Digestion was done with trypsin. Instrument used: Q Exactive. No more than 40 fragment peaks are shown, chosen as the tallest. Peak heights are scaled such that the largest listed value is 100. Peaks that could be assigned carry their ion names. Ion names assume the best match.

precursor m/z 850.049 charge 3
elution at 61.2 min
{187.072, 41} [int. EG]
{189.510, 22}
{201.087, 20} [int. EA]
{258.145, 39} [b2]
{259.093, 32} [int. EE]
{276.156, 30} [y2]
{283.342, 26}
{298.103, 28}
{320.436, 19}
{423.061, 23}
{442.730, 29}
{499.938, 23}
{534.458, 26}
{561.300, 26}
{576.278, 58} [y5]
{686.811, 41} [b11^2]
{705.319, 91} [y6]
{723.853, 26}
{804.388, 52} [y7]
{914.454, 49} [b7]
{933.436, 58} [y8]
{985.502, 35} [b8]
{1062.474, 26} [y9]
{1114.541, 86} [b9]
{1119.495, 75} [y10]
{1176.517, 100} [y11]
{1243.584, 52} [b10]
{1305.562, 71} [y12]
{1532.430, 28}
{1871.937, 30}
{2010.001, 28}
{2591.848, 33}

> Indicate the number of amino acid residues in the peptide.
22 amino acid residues.

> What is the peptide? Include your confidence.
KERLEEEAEEEGGEEVEGGWEK
Chance of being right: 0.99

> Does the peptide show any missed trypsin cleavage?
2, located after K1 and R3.

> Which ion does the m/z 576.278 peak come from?
The peak at m/z 576.278 is y5: the last 5 residues (GGWEK), charge 1+.

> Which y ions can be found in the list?
y2, y5, y6, y7, y8, y9, y10, y11 and y12.